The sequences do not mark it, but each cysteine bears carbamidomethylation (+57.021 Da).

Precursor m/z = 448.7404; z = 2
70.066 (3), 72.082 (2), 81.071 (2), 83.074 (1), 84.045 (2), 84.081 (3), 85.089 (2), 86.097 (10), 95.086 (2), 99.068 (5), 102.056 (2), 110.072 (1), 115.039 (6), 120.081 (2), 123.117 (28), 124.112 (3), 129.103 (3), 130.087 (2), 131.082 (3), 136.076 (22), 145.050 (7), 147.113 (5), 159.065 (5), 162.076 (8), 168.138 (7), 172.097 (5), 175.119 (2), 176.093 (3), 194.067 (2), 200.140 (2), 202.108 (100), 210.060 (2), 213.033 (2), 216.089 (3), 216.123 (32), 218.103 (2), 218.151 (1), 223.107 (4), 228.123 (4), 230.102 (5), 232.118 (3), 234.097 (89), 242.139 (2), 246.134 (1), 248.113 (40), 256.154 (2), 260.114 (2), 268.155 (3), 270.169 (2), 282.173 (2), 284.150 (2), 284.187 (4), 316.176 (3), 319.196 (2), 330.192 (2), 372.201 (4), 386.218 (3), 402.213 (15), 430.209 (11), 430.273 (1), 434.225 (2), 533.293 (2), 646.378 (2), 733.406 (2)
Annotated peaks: 72.082 V immonium, 84.081 K-NH3 immonium, 86.097 L/I immonium, 129.103 y1-H2O+, 130.087 y1-NH3+, 136.076 Y immonium, 147.113 y1+, 200.140 y2-H2O+, 218.151 y2+, 223.107 a2+, 319.196 y3+, 434.225 y4+, 533.293 y5+, 646.378 y6+, 733.406 y7+
ID: YSIVDTAK
ID confidence: 90%
Formula: C40H65N9O14
Calculated mass: 895.4651 Da
Intensity explained: 13%
Bonds covered: 7 of 7
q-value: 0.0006
Protein: Plant Late Embryo Abundant (LEA) related (lea-1, H2FLL1)
Protein positions: 1182-1189
Protein's organism: Caenorhabditis elegans
Residues whose order the peaks leave open: none

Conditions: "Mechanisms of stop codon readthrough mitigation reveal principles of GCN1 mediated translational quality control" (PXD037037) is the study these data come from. Species listed for the study: Caenorhabditis elegans and Homo sapiens. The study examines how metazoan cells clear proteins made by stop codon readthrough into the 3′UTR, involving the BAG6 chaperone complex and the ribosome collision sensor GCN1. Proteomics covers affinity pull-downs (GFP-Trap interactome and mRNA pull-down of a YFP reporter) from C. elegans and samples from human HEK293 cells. The proteins had been digested by trypsin. How were the spectra acquired? On Q Exactive HF, using HCD.